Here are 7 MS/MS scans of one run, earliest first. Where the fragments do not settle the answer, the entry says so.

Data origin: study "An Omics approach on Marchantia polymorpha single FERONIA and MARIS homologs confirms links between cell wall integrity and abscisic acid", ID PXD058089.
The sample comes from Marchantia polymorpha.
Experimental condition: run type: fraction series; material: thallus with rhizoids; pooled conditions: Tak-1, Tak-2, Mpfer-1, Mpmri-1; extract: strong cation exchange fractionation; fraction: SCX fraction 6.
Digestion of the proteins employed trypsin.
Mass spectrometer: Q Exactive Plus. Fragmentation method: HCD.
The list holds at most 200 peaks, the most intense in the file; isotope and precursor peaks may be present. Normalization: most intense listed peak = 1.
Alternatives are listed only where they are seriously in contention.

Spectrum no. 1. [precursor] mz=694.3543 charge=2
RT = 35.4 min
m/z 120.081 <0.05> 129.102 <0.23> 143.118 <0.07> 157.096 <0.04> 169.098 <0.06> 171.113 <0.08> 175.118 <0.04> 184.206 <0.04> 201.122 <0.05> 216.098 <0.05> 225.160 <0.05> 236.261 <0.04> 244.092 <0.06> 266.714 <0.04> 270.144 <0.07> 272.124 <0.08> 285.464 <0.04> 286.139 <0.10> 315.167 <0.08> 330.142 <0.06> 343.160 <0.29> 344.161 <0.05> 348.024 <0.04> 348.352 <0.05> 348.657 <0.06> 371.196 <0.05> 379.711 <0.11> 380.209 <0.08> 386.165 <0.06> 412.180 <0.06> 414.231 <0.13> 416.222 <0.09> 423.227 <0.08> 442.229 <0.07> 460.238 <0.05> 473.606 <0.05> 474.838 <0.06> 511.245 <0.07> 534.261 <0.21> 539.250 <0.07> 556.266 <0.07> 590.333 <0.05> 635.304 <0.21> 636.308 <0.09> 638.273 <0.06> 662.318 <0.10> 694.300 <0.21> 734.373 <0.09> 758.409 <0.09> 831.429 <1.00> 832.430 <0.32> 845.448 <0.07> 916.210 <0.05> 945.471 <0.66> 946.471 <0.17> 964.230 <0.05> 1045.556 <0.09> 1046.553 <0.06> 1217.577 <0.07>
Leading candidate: VADGVNPVTGNSTR isolated at M+1
How sure: 99%
Calculated mass: 1385.6899 Da; Intensity explained: 67%; Cleavages seen: 9 of 13; Protein: Uncharacterized protein (AXG93_517s1360, A0A176VJY3); Location: 226-239
Assigned peaks:
129.102  int(GV-CO)
143.118  a2
157.096  int(GV)
171.113  b2
175.118  y1
201.122  int(VT)
244.092  int(ADG)
272.124  int(DGV)
286.139  b3
315.167  a4
343.160  b4
344.161  b4+i
386.165  int(DGVN)
414.231  a5
416.222  y8²⁺
442.229  b5
534.261  y5
539.250  b6-NH3
556.266  b6
635.304  y6
636.308  y6+i
734.373  y7
831.429  y8
832.430  y8+i
945.471  y9
946.471  y9+i

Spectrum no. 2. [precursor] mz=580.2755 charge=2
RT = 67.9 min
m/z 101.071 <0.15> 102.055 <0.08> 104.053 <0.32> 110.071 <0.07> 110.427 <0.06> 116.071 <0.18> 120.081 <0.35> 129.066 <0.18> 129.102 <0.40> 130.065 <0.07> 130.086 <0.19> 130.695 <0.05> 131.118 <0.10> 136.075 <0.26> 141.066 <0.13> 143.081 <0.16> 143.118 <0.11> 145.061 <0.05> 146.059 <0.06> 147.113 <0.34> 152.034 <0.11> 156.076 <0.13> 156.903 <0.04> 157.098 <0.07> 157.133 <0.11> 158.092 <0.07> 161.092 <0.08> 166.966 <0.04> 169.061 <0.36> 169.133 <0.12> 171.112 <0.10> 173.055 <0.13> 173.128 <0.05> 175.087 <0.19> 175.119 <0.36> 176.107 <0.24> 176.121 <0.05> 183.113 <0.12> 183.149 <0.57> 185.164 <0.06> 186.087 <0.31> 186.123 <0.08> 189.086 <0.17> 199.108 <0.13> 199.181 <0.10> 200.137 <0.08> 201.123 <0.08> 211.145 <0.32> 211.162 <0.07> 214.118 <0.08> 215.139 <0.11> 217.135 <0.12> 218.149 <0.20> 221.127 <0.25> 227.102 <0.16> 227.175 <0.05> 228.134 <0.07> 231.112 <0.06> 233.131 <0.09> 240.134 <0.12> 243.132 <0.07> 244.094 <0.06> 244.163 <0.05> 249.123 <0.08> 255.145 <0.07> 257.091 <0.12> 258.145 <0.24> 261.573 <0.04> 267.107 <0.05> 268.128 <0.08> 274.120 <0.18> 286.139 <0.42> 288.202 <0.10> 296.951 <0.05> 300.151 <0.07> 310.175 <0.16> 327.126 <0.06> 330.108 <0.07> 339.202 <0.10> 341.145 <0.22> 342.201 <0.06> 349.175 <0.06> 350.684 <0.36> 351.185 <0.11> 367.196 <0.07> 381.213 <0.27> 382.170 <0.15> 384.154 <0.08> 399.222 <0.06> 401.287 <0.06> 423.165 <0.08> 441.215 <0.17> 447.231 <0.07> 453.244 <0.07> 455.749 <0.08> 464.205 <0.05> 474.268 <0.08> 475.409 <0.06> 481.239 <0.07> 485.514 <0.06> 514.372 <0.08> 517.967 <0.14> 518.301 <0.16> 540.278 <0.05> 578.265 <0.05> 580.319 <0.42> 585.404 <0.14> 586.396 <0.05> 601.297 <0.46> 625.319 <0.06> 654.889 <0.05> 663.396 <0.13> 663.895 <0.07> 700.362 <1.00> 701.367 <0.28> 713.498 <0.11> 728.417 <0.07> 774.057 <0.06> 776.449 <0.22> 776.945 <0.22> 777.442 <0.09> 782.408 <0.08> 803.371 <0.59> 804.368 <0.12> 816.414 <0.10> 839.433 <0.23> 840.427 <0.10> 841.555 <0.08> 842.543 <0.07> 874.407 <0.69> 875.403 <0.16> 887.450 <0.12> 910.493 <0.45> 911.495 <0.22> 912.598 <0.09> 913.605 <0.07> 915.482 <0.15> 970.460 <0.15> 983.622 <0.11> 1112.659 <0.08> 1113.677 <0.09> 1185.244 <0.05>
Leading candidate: STMGELVMYK isolated at M+1
How sure: 80%
Assigned peaks:
102.055  immonium E
104.053  immonium M
129.102  y1-H2O
130.086  y1-NH3
136.075  immonium Y
147.113  y1
161.092  a2
189.086  b2
310.175  y2
441.215  y3
540.278  y4
782.408  y6
839.433  y7

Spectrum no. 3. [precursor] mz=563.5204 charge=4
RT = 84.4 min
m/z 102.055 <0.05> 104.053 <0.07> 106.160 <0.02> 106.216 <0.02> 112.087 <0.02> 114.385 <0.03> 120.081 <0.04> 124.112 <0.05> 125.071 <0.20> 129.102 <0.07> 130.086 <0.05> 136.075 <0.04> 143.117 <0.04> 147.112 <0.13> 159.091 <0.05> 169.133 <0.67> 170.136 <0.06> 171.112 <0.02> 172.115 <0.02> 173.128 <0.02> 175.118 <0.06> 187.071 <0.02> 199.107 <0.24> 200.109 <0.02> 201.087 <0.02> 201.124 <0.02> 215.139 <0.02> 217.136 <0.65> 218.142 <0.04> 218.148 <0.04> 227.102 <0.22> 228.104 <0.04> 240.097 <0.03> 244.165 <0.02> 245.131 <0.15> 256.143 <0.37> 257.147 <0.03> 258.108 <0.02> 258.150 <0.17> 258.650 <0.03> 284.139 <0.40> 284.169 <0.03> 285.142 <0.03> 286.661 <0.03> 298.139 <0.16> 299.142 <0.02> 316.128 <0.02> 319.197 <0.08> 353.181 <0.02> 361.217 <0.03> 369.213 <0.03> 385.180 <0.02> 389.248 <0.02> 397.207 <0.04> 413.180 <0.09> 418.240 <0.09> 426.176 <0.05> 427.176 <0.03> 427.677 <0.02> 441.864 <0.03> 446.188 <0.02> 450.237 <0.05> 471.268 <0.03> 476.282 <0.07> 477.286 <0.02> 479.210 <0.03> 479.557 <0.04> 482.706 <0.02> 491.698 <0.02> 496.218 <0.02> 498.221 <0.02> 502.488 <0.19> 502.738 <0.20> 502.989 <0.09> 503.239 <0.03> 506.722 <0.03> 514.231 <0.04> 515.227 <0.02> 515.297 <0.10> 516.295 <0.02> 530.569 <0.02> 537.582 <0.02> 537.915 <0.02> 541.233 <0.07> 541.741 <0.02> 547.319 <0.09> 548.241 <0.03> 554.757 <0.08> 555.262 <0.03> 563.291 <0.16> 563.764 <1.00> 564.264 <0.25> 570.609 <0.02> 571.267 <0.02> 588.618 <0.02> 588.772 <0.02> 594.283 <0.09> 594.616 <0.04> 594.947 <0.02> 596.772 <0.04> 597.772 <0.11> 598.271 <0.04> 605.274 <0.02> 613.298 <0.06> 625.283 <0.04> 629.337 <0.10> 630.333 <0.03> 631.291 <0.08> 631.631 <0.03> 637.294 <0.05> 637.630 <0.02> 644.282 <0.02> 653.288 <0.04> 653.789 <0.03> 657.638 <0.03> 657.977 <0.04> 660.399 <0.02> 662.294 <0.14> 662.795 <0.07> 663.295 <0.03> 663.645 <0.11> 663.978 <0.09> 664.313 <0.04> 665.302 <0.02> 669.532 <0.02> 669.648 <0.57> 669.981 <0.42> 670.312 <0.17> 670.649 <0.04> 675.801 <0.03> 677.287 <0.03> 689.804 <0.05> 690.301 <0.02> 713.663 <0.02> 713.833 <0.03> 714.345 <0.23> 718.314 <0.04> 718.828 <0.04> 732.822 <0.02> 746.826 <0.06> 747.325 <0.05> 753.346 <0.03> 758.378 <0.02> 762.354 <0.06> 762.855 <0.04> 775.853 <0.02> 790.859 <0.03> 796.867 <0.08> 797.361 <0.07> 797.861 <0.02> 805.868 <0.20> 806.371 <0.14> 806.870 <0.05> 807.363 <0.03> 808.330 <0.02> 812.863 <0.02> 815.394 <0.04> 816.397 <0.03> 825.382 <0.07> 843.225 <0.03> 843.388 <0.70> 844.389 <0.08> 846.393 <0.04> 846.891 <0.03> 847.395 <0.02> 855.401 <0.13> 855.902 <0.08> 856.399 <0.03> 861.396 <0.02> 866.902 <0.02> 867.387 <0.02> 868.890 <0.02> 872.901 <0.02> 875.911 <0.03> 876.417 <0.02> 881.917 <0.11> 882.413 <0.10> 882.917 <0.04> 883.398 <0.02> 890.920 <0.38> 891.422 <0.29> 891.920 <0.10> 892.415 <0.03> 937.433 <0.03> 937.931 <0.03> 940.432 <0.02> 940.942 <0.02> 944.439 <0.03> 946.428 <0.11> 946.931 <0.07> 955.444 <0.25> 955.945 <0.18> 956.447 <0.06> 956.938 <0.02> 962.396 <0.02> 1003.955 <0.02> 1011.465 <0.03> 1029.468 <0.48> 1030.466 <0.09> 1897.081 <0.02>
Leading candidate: IMPEAVSSIEIVEGEGGPGSVR, carrying a calcium ion in place of two protons (+37.947 Da) at an undetermined site
How sure: 90%
Protein: Bet v I/Major latex protein domain-containing protein (AXG93_4776s1230, A0A176VSB3); Location: 152-173
Assigned peaks:
102.055  immonium E
104.053  immonium M
112.087  immonium R-NH3
175.118  y1
217.136  a2
218.142  a2+i
245.131  b2
258.150  y5²⁺
258.650  y5²⁺+i
286.661  y6²⁺
298.139  int(PEA)
299.142  int(PEA)+i
361.217  y3
397.207  int(PEAV)
418.240  y4
491.698  y10²⁺
502.488  y20⁴⁺
502.738  y20⁴⁺+i
502.989  y20⁴⁺+2i
503.239  y20⁴⁺+3i
515.297  y5
541.233  y11²⁺
571.267  int(PEAVSS)
588.772  y12-H2O²⁺
597.772  y12²⁺
598.271  y12²⁺+i
629.337  y7
653.288  y13-H2O²⁺
653.789  y13-H2O²⁺+i
662.294  y13²⁺
662.795  y13²⁺+i
663.295  y13²⁺+2i
753.346  y15-H2O²⁺
758.378  y8
762.354  y15²⁺
762.855  y15²⁺+i
796.867  y16-H2O²⁺
797.361  y16-H2O²⁺+i
797.861  y16-H2O²⁺+2i
805.868  y16²⁺
806.371  y16²⁺+i
806.870  y16²⁺+2i
815.394  b8
816.397  b8+i
846.393  y17-H2O²⁺
846.891  y17-H2O²⁺+i
847.395  y17-H2O²⁺+2i
855.401  y17²⁺
855.902  y17²⁺+i
856.399  y17²⁺+2i
881.917  y18-H2O²⁺
882.413  y18-H2O²⁺+i
882.917  y18-H2O²⁺+2i
890.920  y18²⁺
891.422  y18²⁺+i
891.920  y18²⁺+2i
892.415  y18²⁺+3i
946.428  y19-H2O²⁺
946.931  y19-H2O²⁺+i
955.444  y19²⁺
955.945  y19²⁺+i
956.447  y19²⁺+2i

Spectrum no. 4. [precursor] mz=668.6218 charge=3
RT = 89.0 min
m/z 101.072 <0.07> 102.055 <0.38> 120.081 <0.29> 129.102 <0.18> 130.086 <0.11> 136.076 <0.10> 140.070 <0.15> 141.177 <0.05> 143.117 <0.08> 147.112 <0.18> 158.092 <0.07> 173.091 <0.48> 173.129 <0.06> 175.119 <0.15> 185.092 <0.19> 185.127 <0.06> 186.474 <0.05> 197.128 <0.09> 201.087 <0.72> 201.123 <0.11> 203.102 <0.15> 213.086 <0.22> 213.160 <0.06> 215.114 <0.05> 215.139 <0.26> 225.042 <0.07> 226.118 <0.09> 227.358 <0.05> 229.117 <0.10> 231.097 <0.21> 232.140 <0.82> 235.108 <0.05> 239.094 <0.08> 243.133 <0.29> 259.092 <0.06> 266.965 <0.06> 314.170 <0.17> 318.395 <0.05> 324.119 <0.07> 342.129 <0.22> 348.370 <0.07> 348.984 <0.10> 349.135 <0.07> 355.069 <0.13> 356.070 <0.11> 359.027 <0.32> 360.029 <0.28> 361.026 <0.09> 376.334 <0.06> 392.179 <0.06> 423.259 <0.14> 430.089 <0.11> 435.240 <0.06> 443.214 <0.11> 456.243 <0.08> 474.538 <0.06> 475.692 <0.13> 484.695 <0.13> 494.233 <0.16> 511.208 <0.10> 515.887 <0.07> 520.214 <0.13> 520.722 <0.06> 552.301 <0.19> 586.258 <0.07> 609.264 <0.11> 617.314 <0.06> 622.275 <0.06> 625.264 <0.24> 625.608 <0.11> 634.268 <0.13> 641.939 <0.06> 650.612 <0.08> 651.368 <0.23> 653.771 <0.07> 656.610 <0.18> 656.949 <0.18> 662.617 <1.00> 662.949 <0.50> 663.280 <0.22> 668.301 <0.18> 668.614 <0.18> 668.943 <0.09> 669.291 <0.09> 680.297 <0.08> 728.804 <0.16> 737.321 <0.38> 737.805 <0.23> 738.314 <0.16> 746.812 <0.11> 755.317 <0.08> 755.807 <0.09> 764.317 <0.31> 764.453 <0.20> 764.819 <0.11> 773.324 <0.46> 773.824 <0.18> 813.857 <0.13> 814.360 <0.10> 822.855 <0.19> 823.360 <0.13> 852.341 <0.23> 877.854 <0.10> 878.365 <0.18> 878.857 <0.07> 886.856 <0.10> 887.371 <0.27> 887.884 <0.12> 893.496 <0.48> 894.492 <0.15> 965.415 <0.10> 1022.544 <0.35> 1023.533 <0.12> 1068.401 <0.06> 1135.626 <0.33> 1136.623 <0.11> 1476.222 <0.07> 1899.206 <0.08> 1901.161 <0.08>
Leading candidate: ETEVASAIEALDGADFDGR, carrying a calcium ion in place of two protons (+37.947 Da) at an undetermined site
How sure: 90%
Protein: RRM domain-containing protein (AXG93_3102s1600, A0A176W9H5); Location: 263-281
Assigned peaks:
102.055  a1
120.081  immonium F
158.092  y1-NH3
175.119  y1
203.102  a2
213.086  b2-H2O
215.114  y2-NH3
231.097  b2
232.140  y2
342.129  b3-H2O
494.233  y4
609.264  y5
625.608  y18³⁺
662.617  p-H2O³⁺
662.949  p-H2O³⁺+i
663.280  p-H2O³⁺+2i
668.614  p³⁺
668.943  p³⁺+i
680.297  y6
728.804  y14-H2O²⁺
737.321  y7
737.805  y14²⁺
764.317  y15-H2O²⁺
764.819  y15-H2O²⁺+i
773.324  y15²⁺
773.824  y15²⁺+i
813.857  y16-H2O²⁺
814.360  y16-H2O²⁺+i
822.855  y16²⁺
823.360  y16²⁺+i
852.341  y8
878.365  y17-H2O²⁺
887.371  y17²⁺
965.415  y9

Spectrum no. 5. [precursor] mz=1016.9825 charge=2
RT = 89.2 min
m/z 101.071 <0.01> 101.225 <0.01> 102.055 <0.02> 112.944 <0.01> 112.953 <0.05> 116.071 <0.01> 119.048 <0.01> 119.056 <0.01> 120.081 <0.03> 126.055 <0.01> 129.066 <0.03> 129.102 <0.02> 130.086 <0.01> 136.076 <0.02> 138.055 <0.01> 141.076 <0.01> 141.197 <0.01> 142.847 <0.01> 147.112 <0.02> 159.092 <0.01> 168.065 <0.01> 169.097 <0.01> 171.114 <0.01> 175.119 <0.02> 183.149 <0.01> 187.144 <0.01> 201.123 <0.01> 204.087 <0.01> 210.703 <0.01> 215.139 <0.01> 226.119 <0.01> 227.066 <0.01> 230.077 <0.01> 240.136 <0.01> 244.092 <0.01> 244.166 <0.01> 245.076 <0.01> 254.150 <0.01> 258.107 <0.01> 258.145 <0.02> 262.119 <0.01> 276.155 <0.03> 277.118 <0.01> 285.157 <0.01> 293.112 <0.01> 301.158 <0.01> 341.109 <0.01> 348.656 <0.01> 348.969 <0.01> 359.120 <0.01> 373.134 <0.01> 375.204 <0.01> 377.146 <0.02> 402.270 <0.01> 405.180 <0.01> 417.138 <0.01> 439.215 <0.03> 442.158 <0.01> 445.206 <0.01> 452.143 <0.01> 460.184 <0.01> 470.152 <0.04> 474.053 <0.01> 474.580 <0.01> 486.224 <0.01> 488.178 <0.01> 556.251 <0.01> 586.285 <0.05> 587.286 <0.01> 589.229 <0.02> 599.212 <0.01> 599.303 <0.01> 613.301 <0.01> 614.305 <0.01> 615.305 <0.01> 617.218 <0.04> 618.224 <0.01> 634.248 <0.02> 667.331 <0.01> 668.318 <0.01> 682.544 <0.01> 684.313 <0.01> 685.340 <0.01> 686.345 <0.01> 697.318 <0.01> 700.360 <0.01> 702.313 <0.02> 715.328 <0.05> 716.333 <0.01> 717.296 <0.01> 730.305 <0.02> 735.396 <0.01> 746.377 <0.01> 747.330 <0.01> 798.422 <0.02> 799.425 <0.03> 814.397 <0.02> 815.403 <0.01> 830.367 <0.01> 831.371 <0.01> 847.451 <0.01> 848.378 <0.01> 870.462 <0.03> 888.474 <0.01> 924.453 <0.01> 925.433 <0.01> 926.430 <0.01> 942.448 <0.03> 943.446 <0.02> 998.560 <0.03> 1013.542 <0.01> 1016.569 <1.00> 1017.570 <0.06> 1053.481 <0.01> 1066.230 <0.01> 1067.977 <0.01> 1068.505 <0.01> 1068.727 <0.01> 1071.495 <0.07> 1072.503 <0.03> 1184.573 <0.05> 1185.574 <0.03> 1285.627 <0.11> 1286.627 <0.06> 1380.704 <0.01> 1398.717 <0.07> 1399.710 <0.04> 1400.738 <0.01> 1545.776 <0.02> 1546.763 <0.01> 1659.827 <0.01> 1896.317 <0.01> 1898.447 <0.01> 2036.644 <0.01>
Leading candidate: GAEDNFLTLEQVEFYEK isolated at M+1
How sure: 99%
Calculated mass: 2030.9473 Da; Intensity explained: 42%; Cleavages seen: 15 of 16; Protein: Fe2OG dioxygenase domain-containing protein (MARPO_0012s0126, A0A2R6XJD5); Location: 2-18
Assigned peaks:
101.071  a2
102.055  immonium E
120.081  immonium F
129.066  b2
129.102  y1-H2O
130.086  y1-NH3
136.076  immonium Y
147.112  y1
187.144  int(LT-CO)
215.139  int(LT)
227.066  int(ED-H2O)
230.077  int(DN)
245.076  int(ED)
258.107  b3
258.145  y2-H2O
262.119  int(NF)
276.155  y2
277.118  int(EF)
293.112  int(YE)
341.109  int(EDN-H2O)
359.120  int(EDN)
373.134  b4
375.204  int(NFL)
377.146  int(DNF)
439.215  y3
470.152  b5-NH3
586.285  y4
587.286  y4+i
617.218  b6-NH3
618.224  b6-NH3+i
634.248  b6
697.318  y5-H2O
715.328  y5
716.333  y5+i
730.305  b7-NH3
747.330  b7
814.397  y6
815.403  y6+i
830.367  b8-H2O
831.371  b8-H2O+i
848.378  b8
924.453  y7-H2O
925.433  y7-NH3
926.430  y7-NH3+i
942.448  y7
943.446  y7+i
1053.481  y8-H2O
1071.495  y8
1072.503  y8+i
1184.573  y9
1185.574  y9+i
1285.627  y10
1286.627  y10+i
1380.704  y11-H2O
1398.717  y11
1399.710  y11+i
1545.776  y12
1659.827  y13

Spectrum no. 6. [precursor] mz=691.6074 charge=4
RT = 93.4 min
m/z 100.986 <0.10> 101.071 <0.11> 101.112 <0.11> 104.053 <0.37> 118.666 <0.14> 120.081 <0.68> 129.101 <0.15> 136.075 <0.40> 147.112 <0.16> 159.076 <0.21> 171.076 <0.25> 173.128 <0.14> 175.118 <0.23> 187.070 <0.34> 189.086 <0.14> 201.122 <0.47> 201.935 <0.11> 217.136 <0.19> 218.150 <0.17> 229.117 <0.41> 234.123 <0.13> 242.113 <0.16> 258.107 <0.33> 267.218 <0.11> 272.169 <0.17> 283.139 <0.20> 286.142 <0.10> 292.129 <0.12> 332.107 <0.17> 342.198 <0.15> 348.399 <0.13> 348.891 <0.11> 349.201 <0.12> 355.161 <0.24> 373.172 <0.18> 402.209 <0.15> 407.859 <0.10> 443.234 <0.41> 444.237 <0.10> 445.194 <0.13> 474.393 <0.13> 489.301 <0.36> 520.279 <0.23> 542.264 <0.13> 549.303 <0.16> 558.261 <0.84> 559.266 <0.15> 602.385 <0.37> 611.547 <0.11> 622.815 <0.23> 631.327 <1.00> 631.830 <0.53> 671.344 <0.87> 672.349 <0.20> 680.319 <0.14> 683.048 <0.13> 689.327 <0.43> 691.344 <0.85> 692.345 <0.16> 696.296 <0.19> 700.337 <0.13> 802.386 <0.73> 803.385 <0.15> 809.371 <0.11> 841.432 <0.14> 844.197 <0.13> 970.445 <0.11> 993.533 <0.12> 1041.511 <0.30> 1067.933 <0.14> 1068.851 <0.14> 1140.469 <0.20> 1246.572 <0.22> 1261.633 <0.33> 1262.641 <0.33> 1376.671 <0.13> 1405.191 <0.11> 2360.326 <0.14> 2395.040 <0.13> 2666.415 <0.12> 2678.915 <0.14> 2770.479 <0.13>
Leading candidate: TSAPANFILGDSLVDPGNNNYIGTLAK isolated at M+1
How sure: 90%
Calculated mass: 2761.3923 Da; Intensity explained: 31%; Cleavages seen: 9 of 26
Assigned peaks:
120.081  immonium F
129.101  y1-H2O
136.075  immonium Y
147.112  y1
171.076  b2-H2O
189.086  b2
201.122  y2-NH3
218.150  y2
242.113  b3-H2O
283.139  int(PAN)
373.172  int(LGDS)
489.301  y5
602.385  y6
622.815  y12-NH3²⁺
631.327  y12²⁺
631.830  y12²⁺+i
689.327  b7
993.533  y9
1376.671  y13

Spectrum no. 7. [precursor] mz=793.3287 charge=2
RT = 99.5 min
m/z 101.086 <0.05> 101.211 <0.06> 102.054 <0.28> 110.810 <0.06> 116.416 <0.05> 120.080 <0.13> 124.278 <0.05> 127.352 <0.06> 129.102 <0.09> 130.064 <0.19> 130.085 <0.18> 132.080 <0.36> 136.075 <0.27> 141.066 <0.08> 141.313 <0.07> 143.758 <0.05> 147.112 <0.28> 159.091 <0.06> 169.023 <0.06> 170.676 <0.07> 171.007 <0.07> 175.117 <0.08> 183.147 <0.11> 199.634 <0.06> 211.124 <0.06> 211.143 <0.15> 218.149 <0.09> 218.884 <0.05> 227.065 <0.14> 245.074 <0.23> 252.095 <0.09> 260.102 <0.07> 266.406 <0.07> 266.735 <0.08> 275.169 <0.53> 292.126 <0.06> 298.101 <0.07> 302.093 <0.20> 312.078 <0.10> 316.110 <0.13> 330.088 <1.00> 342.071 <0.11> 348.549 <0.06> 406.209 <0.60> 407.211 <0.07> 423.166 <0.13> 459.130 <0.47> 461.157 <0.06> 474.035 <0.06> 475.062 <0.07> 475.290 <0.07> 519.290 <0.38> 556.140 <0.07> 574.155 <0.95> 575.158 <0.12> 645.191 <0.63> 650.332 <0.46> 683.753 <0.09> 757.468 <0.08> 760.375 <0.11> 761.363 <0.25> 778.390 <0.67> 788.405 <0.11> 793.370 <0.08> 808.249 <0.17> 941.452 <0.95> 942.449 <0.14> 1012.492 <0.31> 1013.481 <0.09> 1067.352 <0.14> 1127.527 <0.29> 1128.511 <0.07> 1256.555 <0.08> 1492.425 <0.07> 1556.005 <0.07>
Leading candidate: C[+39.9949]WEDAYQMIMGAK
How sure: 75%
Assigned peaks:
102.054  immonium E
129.102  y1-H2O
130.085  y1-NH3
136.075  immonium Y
147.112  y1
159.091  immonium W
218.149  y2
227.065  int(ED-H2O)
245.074  int(ED)
275.169  y3
292.126  int(YQ)
298.101  int(EDA-H2O)
302.093  a2
312.078  b2-H2O
316.110  int(EDA)
330.088  b2
406.209  y4
407.211  y4+i
423.166  int(YQM)
459.130  b3
519.290  y5
556.140  b4-H2O
574.155  b4
575.158  b4+i
645.191  b5
650.332  y6
761.363  y7-NH3
778.390  y7
808.249  b6
941.452  y8
942.449  y8+i
1012.492  y9
1067.352  b8
1256.555  y11